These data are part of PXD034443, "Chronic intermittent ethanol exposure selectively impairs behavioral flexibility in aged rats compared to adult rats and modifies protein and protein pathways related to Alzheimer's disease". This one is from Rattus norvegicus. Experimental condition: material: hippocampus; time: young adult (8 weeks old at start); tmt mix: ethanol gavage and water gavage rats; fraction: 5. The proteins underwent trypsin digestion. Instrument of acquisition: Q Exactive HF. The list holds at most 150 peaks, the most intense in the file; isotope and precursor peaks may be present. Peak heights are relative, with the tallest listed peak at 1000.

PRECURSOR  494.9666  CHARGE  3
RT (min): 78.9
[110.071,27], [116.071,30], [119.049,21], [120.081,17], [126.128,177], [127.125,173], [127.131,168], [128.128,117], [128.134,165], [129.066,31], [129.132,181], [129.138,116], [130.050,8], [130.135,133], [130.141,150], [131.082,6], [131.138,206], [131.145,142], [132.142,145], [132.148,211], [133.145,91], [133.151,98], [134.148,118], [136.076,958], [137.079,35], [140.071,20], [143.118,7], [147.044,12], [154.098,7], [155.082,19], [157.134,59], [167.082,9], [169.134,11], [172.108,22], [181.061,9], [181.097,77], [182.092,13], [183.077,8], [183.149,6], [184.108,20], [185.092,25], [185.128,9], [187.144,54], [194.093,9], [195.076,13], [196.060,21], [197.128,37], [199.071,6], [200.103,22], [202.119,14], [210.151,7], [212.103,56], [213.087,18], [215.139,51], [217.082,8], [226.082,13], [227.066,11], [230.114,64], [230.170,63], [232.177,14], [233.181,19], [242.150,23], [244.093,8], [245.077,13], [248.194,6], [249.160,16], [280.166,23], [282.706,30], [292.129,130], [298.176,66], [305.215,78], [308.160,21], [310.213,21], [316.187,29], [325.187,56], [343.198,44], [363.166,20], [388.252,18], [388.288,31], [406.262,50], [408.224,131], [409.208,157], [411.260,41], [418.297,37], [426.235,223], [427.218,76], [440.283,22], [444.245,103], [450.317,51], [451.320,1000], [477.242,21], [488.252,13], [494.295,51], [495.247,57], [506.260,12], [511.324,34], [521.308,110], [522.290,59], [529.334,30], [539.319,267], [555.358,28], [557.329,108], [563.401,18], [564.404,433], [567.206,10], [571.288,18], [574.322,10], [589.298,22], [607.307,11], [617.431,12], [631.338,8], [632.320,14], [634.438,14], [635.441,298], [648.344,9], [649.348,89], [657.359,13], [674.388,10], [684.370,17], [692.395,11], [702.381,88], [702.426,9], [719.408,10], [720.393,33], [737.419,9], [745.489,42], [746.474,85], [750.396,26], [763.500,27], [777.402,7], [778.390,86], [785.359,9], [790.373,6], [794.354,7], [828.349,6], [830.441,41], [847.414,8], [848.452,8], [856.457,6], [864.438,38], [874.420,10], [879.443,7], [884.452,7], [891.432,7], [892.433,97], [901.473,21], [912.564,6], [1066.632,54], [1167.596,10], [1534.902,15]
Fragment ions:
y1	451.320
y2	564.404
y2 2+	282.706
y3	635.441
y4	763.500
b2	230.114
b3	343.198
b4	444.245
b5	557.329
b6	720.393
b7	848.452
y3-H2O	617.431
y4-H2O	745.489
y4-NH3	746.474
b2-H2O	212.103
b2-NH3	213.087
b3-H2O	325.187
b4-H2O	426.235
b4-NH3	427.218
b5-H2O	539.319
b6-H2O	702.381
b7-H2O	830.441
b8-H2O	901.473
a2	202.119
a5	529.334
a6	692.395
internal AL-CO	157.134
internal QA-CO	172.108
internal AL	185.128
internal TL-CO	187.144
internal TL-H2O	197.128
internal QA	200.103
internal TL	215.139
internal YQ	292.129
internal TLT-H2O	298.176
internal TLT	316.187
internal YQA	363.166
internal TIYQ	506.260
imm(Y)	136.076
tag ion	305.215
reporter ion	126.128
reporter ion	127.125
reporter ion	127.131
reporter ion	128.128
reporter ion	128.134
reporter ion	129.132
reporter ion	129.138
reporter ion	130.135
reporter ion	130.141
reporter ion	131.138
reporter ion	131.145
reporter ion	132.142
reporter ion	132.148
reporter ion	133.145
reporter ion	133.151
reporter ion	134.148
imm(Y) 13C	137.079
Shortlist:
- QTLTIYQALK(+304.21)	0.99
Chemical formula: C62[13C]7H116N14[15N]2O19
Mass error: +0.1 ppm
Intensity explained: 76%
Cleavages seen: 8 of 9
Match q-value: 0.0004
Organism: Rattus norvegicus
Neutral mass: 1481.878 Da
Order not shown by the fragments: Q1-T2